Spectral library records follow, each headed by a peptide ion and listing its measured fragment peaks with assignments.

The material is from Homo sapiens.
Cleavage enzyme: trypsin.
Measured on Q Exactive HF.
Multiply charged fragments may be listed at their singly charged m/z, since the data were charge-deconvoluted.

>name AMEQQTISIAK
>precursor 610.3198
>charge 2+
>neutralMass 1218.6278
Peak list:
> 147.076/9
> 147.113/49 = y1
> 157.134/10
> 159.099/11
> 159.113/88
> 169.134/9
> 173.128/26
> 175.118/25
> 183.111/9
> 183.149/11
> 185.091/10
> 185.128/10
> 187.108/41
> 187.144/13
> 197.128/13
> 199.181/17
> 200.140/14 = y2-H2O
> 201.123/38 = y2-NH3
> 213.086/13
> 215.139/17
> 218.150/54 = y2
> 226.118/10
> 228.134/17
> 233.126/12
> 239.094/17
> 240.098/24
> 248.160/8
> 251.150/25
> 267.108/18
> 284.157/11
> 285.007/15
> 297.923/10
> 299.062/17
> 302.174/11
> 319.186/17
> 331.232/27 = y3
> 355.069/100
> 374.703/15
> 380.190/14
> 412.215/11
> 413.203/9
> 415.033/9
> 418.266/40 = y4
> 418.992/14
> 437.252/14
> 440.211/10
> 471.226/11
> 531.347/18 = y5
> 538.288/11
> 566.288/43 = y10-NH3++
> 632.396/68 = y6
> 647.346/12
> 665.359/68
> 720.161/13
> 720.293/10
> 742.443/12 = y7-H2O
> 743.423/32 = y7-NH3
> 760.451/18 = y7
> 797.364/12
> 812.397/61
> 871.499/11 = y8-NH3
> 920.522/10
> 937.755/10
> 941.441/17
Probability: 99%